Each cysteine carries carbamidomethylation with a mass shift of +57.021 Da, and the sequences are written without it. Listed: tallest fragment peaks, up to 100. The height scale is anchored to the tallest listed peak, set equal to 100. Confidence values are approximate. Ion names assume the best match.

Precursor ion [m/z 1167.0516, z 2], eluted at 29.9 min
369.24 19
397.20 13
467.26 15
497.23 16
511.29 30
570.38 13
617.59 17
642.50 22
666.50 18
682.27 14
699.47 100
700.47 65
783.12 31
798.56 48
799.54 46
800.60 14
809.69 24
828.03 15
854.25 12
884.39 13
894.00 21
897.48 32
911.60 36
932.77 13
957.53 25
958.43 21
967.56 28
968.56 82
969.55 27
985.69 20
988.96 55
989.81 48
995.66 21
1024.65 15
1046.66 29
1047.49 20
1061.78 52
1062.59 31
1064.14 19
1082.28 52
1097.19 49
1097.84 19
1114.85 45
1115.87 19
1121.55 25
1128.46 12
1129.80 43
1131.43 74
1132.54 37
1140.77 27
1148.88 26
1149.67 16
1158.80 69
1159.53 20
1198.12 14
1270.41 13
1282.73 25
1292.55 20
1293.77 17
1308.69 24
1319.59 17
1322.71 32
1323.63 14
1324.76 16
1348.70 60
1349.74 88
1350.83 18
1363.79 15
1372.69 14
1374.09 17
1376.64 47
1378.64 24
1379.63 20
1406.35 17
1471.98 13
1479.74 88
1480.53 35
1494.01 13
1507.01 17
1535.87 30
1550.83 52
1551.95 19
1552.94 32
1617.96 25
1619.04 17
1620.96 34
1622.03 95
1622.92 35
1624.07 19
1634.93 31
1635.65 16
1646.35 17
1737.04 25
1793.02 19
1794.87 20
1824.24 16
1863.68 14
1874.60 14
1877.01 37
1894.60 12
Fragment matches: 511.29 y4; 570.38 a7; 642.50 y5; 699.47 y6; 798.56 y7; 911.60 y8; 932.77 y18 2+; 967.56 b11-H2O; 968.56 y9; 969.55 y9 iso1; 985.69 b11; 988.96 y19 2+; 1024.65 b12-H2O; 1046.66 y20 2+; 1082.28 y21 2+; 1348.70 y12; 1479.74 y13; 1535.87 b16; 1550.83 y14; 1551.95 y14 iso1; 1622.03 y15; 1622.92 y15 iso1; 1634.93 b17; 1793.02 y17
Ranking:
* AVADIAGNAAMGCYGLVGMAHQR (0.99)
Molecular formula: C97H157N31O30S3; Mass error: +0.5 ppm; Intensity explained: 34%; Species: Eubacterium limosum; Precursor neutral mass: 2332.089 Da

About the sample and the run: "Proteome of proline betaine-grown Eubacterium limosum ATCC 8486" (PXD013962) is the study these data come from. Sample species: Eubacterium limosum. The study asks which enzymes let the human gut acetogen Eubacterium limosum demethylate proline betaine to N-methyl proline. Cells grown on defined medium with proline betaine were profiled by proteomics, and the proteomes were compared with lactate-grown cells to find the proline betaine:tetrahydrofolate methyltransferase system. Digestion enzyme: trypsin. Acquisition instrument: Orbitrap Fusion. Fragments were measured at unit resolution, so match them within 0.5 m/z.